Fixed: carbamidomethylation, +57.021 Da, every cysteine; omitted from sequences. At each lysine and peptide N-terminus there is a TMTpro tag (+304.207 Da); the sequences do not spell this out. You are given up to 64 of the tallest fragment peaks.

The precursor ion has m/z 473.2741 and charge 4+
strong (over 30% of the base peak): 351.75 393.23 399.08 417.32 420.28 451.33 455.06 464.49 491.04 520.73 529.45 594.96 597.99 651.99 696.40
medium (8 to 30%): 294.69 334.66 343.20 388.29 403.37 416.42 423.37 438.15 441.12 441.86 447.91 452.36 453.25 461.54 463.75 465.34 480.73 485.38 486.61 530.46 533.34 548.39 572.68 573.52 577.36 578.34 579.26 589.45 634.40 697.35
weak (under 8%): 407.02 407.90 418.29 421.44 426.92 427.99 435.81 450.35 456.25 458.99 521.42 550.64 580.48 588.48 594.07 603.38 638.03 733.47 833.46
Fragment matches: {"y_1+": 451.33, "y_2+": 588.48, "y_3++": 351.75, "y_4++": 416.42, "y_6++": 529.45, "y_7++": 597.99, "y_7+++": 399.08, "y_9+++": 491.04, "b_1+": 420.28, "b_2+": 533.34, "b_3+": 696.40, "b_4+": 833.46, "b_4++": 417.32, "b_7++": 594.96, "b_8++": 651.99, "b_1+ iso1": 421.44, "y_1+ iso1": 452.36, "b_3+ iso1": 697.35}
Candidate peptides: {"DLYHILENHK": 0.99}
Elemental formula: C74[13C]14H138N18[15N]4O23
Theoretical neutral mass: 1889.0656 Da
Matched intensity: 53%
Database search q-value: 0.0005
Organism: Homo sapiens
Order not fixed by the main ion series: none

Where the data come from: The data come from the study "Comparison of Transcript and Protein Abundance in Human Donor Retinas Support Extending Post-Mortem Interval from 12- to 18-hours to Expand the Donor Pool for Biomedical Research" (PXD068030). Origin (species): Homo sapiens. Sample conditions: material: retina (macular punch inferior to fovea); mixed in multiplex: post-mortem interval 12 h and 18 h, 7 donors; fraction: high pH fraction 30% acetonitrile. Digested with trypsin. The peptide ions were fragmented by CID; the mass spectrometer was Orbitrap Eclipse. Low-resolution MS/MS; allow 0.5 m/z on fragment masses.